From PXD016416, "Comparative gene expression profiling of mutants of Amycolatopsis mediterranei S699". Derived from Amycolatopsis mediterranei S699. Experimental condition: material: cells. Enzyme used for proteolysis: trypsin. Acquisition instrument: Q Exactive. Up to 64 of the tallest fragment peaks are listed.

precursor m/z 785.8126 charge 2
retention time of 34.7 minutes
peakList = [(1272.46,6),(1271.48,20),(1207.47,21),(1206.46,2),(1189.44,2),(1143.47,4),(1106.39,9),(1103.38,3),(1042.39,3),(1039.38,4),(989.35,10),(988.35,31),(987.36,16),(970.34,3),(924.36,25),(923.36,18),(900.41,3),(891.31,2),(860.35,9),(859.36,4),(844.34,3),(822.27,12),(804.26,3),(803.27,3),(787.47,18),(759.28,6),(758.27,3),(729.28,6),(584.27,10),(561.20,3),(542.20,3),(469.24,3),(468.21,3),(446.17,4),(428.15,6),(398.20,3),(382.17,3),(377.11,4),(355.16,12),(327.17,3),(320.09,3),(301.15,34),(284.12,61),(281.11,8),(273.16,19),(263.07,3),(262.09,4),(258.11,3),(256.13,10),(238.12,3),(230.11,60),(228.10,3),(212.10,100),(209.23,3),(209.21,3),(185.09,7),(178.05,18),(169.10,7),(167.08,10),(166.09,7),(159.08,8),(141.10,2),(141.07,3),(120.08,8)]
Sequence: ASAAPADPSGGM(ox)GGM(ox)DF [99%]
PTMs: oxidation on M12 and oxidation on M15; Protein: Chaperonin GroEL (groEL, A0A9R0UDX7); Taxon: Amycolatopsis mediterranei
Peak identities: b(3)-H2O at 212.10 | internal-PAD at 284.12 | b(3) at 230.11 | b(4) at 301.15 | a(4) at 273.16 | y(10)-CH4SO at 923.36 | y(10) at 987.36 | internal-APAD at 355.16 | b(7) at 584.27 | b(2) at 159.08 | y(2) at 281.11 | Imm-F at 120.08 | y(1) at 166.09 | y(3) at 428.15 | b(14) at 1143.47 | internal-PSGGM(ox) at 446.17 | internal-GGM(ox) at 262.09 | internal-GGM(ox)D at 377.11 | b(2)-H2O at 141.07 | b(5) at 398.20 | b(6) at 469.24 | internal-SAAP at 327.17 | internal-GM(ox)D at 320.09 | y(5) at 542.20 | y(8) at 803.27 | internal-PADPS at 468.21